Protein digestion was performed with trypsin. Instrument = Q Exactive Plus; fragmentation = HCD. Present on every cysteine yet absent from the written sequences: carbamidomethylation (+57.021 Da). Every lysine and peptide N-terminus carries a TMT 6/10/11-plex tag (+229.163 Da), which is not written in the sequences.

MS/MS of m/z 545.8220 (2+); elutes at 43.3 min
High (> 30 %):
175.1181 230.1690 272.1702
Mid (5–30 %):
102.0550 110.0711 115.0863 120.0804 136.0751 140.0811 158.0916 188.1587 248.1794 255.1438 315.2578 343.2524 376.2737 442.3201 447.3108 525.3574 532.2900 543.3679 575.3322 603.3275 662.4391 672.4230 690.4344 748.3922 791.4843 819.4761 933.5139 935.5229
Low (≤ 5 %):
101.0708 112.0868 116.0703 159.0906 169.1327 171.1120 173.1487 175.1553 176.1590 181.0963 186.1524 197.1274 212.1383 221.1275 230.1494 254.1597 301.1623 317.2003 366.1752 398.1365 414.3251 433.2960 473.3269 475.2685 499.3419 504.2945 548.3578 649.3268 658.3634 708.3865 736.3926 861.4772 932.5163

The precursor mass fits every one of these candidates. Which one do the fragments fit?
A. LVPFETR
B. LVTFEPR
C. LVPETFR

The answer is LVTFEPR, option B. A count of matched b and y ions gives 5 for A, 9 for B and 5 for C.

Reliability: confident, 99%
Fragment annotation: [(175.1181, "y1+"), (272.1702, "y2+"), (649.3268, "y5+"), (748.3922, "y6+"), (343.2524, "b1+"), (442.3201, "b2+"), (543.3679, "b3+"), (690.4344, "b4+"), (819.4761, "b5+"), (158.0916, "y1-NH3+"), (254.1597, "y2-H2O+"), (255.1438, "y2-NH3+"), (525.3574, "b3-H2O+"), (672.4230, "b4-H2O+"), (315.2578, "a1+"), (414.3251, "a2+"), (662.4391, "a4+"), (791.4843, "a5+"), (102.0550, "imm E"), (112.0868, "imm R-NH3"), (120.0804, "imm F"), (230.1690, "cleaved tag")]